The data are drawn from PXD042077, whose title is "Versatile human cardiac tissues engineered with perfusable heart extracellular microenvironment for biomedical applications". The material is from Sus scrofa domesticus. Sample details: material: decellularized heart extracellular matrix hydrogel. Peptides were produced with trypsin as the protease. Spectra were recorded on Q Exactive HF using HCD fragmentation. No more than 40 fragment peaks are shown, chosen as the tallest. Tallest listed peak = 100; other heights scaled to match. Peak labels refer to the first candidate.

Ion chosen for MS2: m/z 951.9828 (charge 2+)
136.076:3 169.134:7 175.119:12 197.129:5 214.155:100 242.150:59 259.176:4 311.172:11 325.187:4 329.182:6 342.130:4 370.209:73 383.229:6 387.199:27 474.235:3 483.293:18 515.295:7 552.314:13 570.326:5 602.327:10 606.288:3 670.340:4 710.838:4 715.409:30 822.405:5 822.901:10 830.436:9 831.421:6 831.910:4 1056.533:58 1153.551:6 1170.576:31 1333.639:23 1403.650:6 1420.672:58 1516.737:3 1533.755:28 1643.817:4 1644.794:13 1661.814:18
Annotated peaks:
136.076: imm Y
175.119: y1
214.155: a2
242.150: b2
311.172: int(QIS-18)
329.182: int(QIS)
342.130: int(PED)
370.209: b3
387.199: y3
483.293: b4
515.295: y4
552.314: b5-18
570.326: b5
602.327: y5
670.340: int(PEDLSK)
710.838: y12(2+)
715.409: y6
822.405: y14-18(2+)
822.901: y14-17(2+)
830.436: y7
1056.533: y9
1153.551: y10-17
1170.576: y10
1333.639: y11
1403.650: y12-17
1420.672: y12
1533.755: y13
1643.817: y14-18
1644.794: y14-17
1661.814: y14
Best hit: [Carbamidomethyl]-AIQISYNPEDLSKPDR (confidence 70%)
Precursor neutral mass: 1901.951 Da